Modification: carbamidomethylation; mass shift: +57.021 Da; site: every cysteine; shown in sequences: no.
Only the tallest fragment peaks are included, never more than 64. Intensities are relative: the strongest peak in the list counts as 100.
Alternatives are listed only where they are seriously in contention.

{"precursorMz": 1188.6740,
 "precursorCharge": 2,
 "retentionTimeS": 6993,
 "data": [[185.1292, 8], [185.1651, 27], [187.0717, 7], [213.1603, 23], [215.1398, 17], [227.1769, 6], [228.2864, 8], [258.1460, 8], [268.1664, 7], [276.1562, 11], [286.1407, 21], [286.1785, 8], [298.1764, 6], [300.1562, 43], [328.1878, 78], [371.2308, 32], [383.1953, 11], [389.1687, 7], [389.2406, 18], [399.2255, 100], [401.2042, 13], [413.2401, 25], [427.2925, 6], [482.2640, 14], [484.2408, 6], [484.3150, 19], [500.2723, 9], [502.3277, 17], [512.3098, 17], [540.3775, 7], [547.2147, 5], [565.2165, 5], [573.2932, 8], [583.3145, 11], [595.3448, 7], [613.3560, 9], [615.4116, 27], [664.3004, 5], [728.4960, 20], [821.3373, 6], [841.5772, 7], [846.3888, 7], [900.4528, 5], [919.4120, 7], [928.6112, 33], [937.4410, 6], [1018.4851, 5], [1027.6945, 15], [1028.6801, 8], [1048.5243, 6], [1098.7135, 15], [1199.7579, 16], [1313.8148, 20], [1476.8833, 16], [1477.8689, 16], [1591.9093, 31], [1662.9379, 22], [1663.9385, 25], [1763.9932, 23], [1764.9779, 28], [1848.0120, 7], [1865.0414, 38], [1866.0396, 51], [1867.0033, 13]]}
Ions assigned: {"276.1562": "y2 +EK", "389.2406": "y3 +L", "502.3277": "y4 +L", "615.4116": "y5 +L", "728.4960": "y6 +I", "841.5772": "y7 +L", "928.6112": "y8 +S", "1027.6945": "y9 +V", "1098.7135": "y10 +A", "1199.7579": "y11 +T", "1313.8148": "y12 +N", "1476.8833": "y13 +Y", "1591.9093": "y14 +D", "1662.9379": "y15 +A", "1763.9932": "y16 +T", "1865.0414": "y17 +T", "213.1603": "b2 +LV", "328.1878": "b3 +D", "399.2255": "b4 +A", "512.3098": "b5 +I", "613.3560": "b6 +T", "258.1460": "y2-H2O", "371.2308": "y3-H2O", "484.3150": "y4-H2O", "1848.0120": "y17-NH3", "595.3448": "b6-H2O", "185.1651": "a2", "185.1292": "AI internal", "187.0717": "DA internal", "215.1398": "IT internal", "227.1769": "LI internal", "268.1664": "AIT-H2O internal", "286.1407": "VDA internal", "286.1785": "AIT internal", "300.1562": "DAI internal", "389.1687": "TTAD internal", "401.2042": "DAIT internal", "427.2925": "SLIL internal", "1663.9385": "y15 13C", "1866.0396": "y17 13C"}
Best candidate: LVDAITTADYNTAVSLILLLEK
ID confidence: very strong
Elemental formula: C108H182N24O35
Theoretical neutral mass: 2375.3199 Da
Mass error: +5.7 ppm
Explained intensity: 79%
Cleavages seen: 19 of 21
Measured neutral mass: 2375.333 Da

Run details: Material from Bombyx mori was analysed. The digestion used trypsin. Spectra from Orbitrap Exploris 480, fragmentation method HCD.